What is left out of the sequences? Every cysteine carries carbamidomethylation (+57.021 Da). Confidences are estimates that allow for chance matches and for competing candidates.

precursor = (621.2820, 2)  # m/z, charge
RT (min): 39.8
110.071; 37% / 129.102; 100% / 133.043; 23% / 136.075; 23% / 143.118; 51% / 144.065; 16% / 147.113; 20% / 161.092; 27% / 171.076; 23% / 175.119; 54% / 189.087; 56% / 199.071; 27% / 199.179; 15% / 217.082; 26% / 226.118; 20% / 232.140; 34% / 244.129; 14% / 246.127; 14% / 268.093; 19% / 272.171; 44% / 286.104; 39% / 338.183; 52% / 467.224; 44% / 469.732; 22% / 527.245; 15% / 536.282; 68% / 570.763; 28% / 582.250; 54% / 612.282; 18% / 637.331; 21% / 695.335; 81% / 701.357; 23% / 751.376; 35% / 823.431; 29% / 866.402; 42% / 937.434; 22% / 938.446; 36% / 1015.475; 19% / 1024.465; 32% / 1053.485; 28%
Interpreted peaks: 136.075 (immonium Y), 161.092 (a2), 171.076 (b2-H2O), 175.119 (y1), 189.087 (b2), 244.129 (DK internal), 286.104 (b3-H2O), 338.183 (y2), 467.224 (y3), 469.732 (y7(2+)), 527.245 (y8(2+)), 570.763 (y9(2+)), 582.250 (y4), 612.282 (prec-H2O(2+)), 695.335 (y5), 823.431 (y6), 1053.485 (y8)
Peptide call: TSS(fo)DKLDEYR
Confidence in the match: 90%
Modifications: formylation on S3
Chemical formula: C51H80N14O22
Monoisotopic mass: 1240.5572 Da
Mass error: -6.2 ppm
Bond coverage: 9 of 9
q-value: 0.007
Observed mass: 1240.549 Da
Order not shown by the fragments: none

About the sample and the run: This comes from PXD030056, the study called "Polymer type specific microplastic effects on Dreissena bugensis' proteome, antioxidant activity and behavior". Organism: Dreissena rostriformis bugensis. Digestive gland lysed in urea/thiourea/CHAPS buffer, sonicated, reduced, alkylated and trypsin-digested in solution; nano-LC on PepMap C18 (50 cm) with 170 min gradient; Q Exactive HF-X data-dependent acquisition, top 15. Recorded for this sample: material: digestive gland. Enzyme used for proteolysis: trypsin. The instrument used was Q Exactive HF-X.